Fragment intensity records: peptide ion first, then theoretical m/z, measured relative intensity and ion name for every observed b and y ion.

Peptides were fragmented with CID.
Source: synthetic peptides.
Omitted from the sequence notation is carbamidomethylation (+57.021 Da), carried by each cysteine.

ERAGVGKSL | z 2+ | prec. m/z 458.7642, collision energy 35
132.102	1	y1
219.134	36	y2
252.163	1	y5++
257.143	1	b5++
286.151	6	b2
316.192	1	y7++
347.229	4	y3
349.701	12	b7++
357.188	2	b3
393.217	95	b8++
394.243	38	y8++
404.250	8	y4
414.210	3	b4
503.319	1	y5
513.278	31	b5
560.340	1	y6
570.299	36	b6
631.377	5	y7
698.394	100	b7
785.426	2	b8
787.478	1	y8

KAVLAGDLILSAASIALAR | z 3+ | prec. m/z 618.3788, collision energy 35
175.119	2	y1
200.139	1	b2
242.168	5	b5++
246.156	23	y2
272.184	3	y5++
299.208	3	b3
315.700	1	y6++
328.192	1	b7++
351.219	1	y7++
359.240	66	y3
412.292	7	b4
430.253	98	y9++
430.277	98	y4
441.276	6	b9++
483.329	13	b5
486.795	22	y10++
497.818	24	b10++
540.350	5	b6
541.334	16	b11++
543.338	44	y11++
543.361	44	y5
576.853	21	b12++
612.372	6	b13++
630.393	60	y6
655.377	25	b7
655.888	25	b14++
657.393	4	y13++
685.904	2	y14++
701.430	58	y7
712.430	48	b15++
721.422	5	y15++
747.948	100	b16++
768.461	12	b8
772.468	17	y8
804.490	61	b17++
827.499	4	y17++
840.009	35	b18++
859.500	20	y9
863.017	8	y18++
881.545	24	b9
972.584	6	y10
994.630	11	b10
1081.662	2	b11
1152.699	1	b12
1198.752	1	y12
1494.889	1	b16

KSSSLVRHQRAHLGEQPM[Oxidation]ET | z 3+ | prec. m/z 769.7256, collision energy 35
216.134	1	b2
249.108	1	y2
379.730	1	b7++
390.198	1	b4
396.144	1	y3
493.196	16	y4
503.282	1	b5
512.288	1	b9++
602.351	1	b6
621.255	3	y5
642.804	1	y11++
694.387	12	b12++
706.833	2	y12++
750.929	8	b13++
758.452	14	b7
775.362	1	y13++
779.440	2	b14++
807.319	1	y7
843.961	28	b15++
853.413	2	y14++
895.511	1	b8
902.947	4	y15++
907.990	100	b16++
920.403	3	y8
956.517	3	b17++
959.489	1	y16++
1003.005	3	y17++
1023.569	1	b9
1030.034	18	b18++
1046.521	14	y18++
1090.037	41	y19++
1284.600	1	y11
1412.659	1	y12

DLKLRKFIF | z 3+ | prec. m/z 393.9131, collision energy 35
166.086	11	y1
179.110	1	b3++
229.118	2	b2
279.170	1	y2
313.703	1	b5++
355.721	100	y5++
357.213	1	b3
377.750	1	b6++
412.263	7	y6++
426.239	1	y3
451.285	3	b7++
470.297	1	b4
476.311	24	y7++
507.827	22	b8++
532.853	4	y8++
554.334	1	y4
626.398	1	b5
710.435	1	y5
754.493	1	b6
823.519	1	y6
901.562	1	b7
951.614	1	y7

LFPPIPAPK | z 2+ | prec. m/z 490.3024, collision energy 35
147.113	1	y1
244.166	1	y2
261.160	7	b2
263.173	1	y5++
311.700	1	y6++
315.203	1	y3
358.213	1	b3
360.226	100	y7++
412.255	1	y4
433.760	1	y8++
455.265	1	b4
525.340	1	y5
568.349	1	b5
622.392	2	y6
665.402	1	b6
719.445	19	y7
736.439	1	b7
833.492	1	b8
866.513	1	y8

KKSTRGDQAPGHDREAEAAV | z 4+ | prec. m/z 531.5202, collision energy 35
189.123	1	y2
201.131	1	b5+++
220.138	1	b6+++
223.142	1	b4++
257.197	1	b2
258.480	1	b7+++
260.160	1	y3
301.167	1	b8+++
301.193	1	b5++
333.161	1	y9+++
344.229	1	b3
357.196	1	b10+++
373.196	1	y7++
376.204	1	b11+++
387.217	1	b7++
389.203	1	y4
408.199	1	y12+++
421.890	1	b12+++
445.277	1	b4
451.246	1	b8++
460.232	1	b13+++
460.240	1	y5
486.765	1	b9++
489.227	1	y14+++
499.239	1	y9++
508.234	1	y15+++
512.266	1	b14+++
535.291	1	b10++
555.280	1	b15+++
560.268	1	y16+++
563.802	1	b11++
576.276	1	y11++
578.959	1	b16+++
589.283	1	y6
593.951	1	y17+++
601.378	1	b5
611.794	1	y12++
621.973	6	b17+++
622.961	3	y18+++
658.399	1	b6
665.659	4	y19+++
669.331	100	b19+++
675.823	1	y13++
689.845	1	b13++
733.337	1	y14++
745.384	1	y7
761.848	1	y15++
767.895	1	b14++
773.426	1	b7
832.417	1	b15++
839.898	1	y16++
860.411	1	y8
867.935	1	b16++
890.422	1	y17++
901.485	1	b8
932.456	1	b17++
967.975	1	b18++
972.522	1	b9
997.470	1	y9
997.986	1	y19++
1054.491	1	y10
1126.596	1	b11
1151.544	1	y11

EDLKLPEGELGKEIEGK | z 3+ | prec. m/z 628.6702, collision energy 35
204.134	27	y2
245.077	5	b2
288.155	1	y5++
300.174	1	b5++
333.177	3	y3
352.203	3	y6++
358.161	5	b3
413.221	3	b7++
437.256	28	y8++
441.732	1	b8++
446.261	7	y4
486.256	5	b4
506.253	2	b9++
530.288	43	y10++
575.304	13	y5
591.306	5	b11++
594.809	4	y11++
599.340	14	b5
643.335	100	y12++
655.354	2	b12++
696.393	1	b6
699.877	98	y13++
703.398	9	y6
719.875	10	b13++
760.420	33	y7
763.925	35	y14++
776.417	5	b14++
820.467	27	y15++
825.435	9	b7
840.938	68	b15++
869.449	9	b16++
873.504	7	y8
877.980	1	y16++
882.457	1	b8
1002.547	2	y9
1011.499	12	b9
1059.568	3	y10
1124.583	3	b10
1181.605	1	b11
1188.611	1	y11
1285.663	1	y12

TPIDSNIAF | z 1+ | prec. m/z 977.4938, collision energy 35
312.192	3	b3
350.207	1	y3
427.219	9	b4
464.250	2	y4
514.251	8	b5
551.282	1	y5
628.294	17	b6
666.309	2	y6
741.378	100	b7
779.393	2	y7
812.415	48	b8
876.446	2	y8

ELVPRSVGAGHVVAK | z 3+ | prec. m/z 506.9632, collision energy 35
147.113	1	y1
159.113	1	y3++
208.647	1	y4++
218.150	3	y2
243.134	8	b2
277.176	5	y5++
298.182	1	b5++
305.687	6	y6++
317.218	4	y3
341.206	5	y7++
341.698	5	b6++
342.202	5	b3
369.716	23	y8++
391.232	2	b7++
416.287	8	y4
419.251	2	y9++
419.743	2	b8++
439.255	1	b4
455.261	1	b9++
462.767	2	y10++
540.817	7	y11++
552.301	2	b11++
553.346	6	y5
589.344	100	y12++
595.356	1	b5
601.836	1	b12++
610.367	14	y6
638.878	47	y13++
651.370	2	b13++
681.404	5	y7
682.388	2	b6
686.888	9	b14++
695.420	3	y14++
738.426	25	y8
781.457	1	b7
837.494	1	y9
838.478	1	b8
909.515	1	b9
924.526	1	y10
966.537	1	b10
1103.596	1	b11